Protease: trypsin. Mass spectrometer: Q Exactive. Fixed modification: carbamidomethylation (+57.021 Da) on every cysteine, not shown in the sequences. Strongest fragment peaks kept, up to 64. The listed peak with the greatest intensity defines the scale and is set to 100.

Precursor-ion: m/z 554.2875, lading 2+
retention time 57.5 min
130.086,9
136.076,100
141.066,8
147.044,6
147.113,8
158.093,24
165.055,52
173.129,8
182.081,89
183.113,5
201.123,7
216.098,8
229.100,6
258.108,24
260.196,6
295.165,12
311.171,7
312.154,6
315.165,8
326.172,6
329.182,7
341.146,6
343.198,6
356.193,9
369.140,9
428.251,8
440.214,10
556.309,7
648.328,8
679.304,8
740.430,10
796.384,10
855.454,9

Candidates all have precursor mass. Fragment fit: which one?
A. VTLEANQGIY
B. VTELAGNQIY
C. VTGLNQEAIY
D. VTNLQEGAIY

D; VTNLQEGAIY.

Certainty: almost certain, 99%
Peak annotations:
182.081: y(1)
295.165: y(2)
201.123: b(2)
315.165: b(3)
428.251: b(4)
556.309: b(5)
183.113: b(2)-H2O
796.384: b(8)-NH3
173.129: a(2)
216.098: internal-TN
258.108: internal-QE
311.171: internal-TNL-H2O
329.182: internal-TNL
356.193: internal-NLQ
136.076: Imm-Y